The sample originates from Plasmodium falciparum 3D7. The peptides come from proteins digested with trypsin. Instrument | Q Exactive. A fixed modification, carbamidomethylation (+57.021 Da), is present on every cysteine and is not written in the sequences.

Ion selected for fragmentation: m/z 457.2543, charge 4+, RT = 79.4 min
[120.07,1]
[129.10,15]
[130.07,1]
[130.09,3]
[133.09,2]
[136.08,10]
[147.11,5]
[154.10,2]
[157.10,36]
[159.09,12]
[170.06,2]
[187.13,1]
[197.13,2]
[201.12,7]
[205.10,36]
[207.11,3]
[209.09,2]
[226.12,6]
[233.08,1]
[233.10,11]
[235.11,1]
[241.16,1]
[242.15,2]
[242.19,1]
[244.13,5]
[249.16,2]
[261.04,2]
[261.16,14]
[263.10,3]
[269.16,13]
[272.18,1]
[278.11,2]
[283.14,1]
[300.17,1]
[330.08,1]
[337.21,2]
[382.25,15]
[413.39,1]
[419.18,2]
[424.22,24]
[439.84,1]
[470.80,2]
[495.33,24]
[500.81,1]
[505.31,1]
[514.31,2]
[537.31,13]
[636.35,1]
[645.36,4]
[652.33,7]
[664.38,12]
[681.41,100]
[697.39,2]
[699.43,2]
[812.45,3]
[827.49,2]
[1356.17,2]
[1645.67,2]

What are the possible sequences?
KLKDTLQLSFDLYNK, probability 90%

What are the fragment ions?
147.11 (y1), 261.16 (y2), 424.22 (y3), 537.31 (y4), 269.16 (y4++), 652.33 (y5), 242.19 (b2), 699.43 (b6), 827.49 (b7), 470.80 (b8++), 514.31 (b9++), 645.36 (b11++), 129.10 (y1-H2O), 130.09 (y1-NH3), 244.13 (y2-NH3), 505.31 (b9-H2O++), 636.35 (b11-H2O++), 136.08 (imm(Y))